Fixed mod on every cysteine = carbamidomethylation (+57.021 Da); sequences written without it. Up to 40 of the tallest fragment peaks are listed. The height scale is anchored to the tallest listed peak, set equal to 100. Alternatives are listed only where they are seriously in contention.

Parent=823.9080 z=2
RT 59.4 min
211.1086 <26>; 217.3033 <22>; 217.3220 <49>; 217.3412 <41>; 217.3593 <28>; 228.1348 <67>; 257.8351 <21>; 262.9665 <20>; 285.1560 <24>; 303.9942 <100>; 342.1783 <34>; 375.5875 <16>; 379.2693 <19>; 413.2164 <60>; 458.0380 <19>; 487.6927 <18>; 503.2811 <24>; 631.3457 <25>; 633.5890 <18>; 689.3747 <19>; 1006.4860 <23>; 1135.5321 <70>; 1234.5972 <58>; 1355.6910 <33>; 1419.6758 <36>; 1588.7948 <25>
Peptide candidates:
1. VQNAVEEM[Oxidation]VQNLEK (prob. 99%)
PTMs: oxidation on M8 | Monoisotopic mass: 1645.7981 Da | Precursor error: +2.0 ppm | Explained intensity: 54% | Bond coverage: 7 of 13 | From protein: Protein FAM136A (fam136a, Q6PBU0) | Position in protein: 9-22 | Protein's organism: Danio rerio | Order not fixed by the main ion series: V1-Q2, E7-V9, N11-K14
Fragment annotation: {"503.2811": "y4", "631.3457": "y5 +Q", "1006.4860": "y8 +EM[Oxidation]V", "1135.5321": "y9 +E", "1234.5972": "y10 +V", "1419.6758": "y12 +NA", "228.1348": "b2 +VQ", "342.1783": "b3 +N", "413.2164": "b4 +A", "1355.6910": "y12-64", "211.1086": "b2-17", "285.1560": "NAV internal"}

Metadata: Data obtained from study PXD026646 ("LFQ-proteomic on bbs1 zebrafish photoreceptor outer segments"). The specimen is from Danio rerio. Conditions of this sample: material: photoreceptor outer segments (retina); genotype: bbs1 knockout; time: adult, 5 months; extract: sucrose gradient enriched outer segments. Digestion enzyme: trypsin. The peptide ions were fragmented by HCD; the mass spectrometer was Q Exactive HF.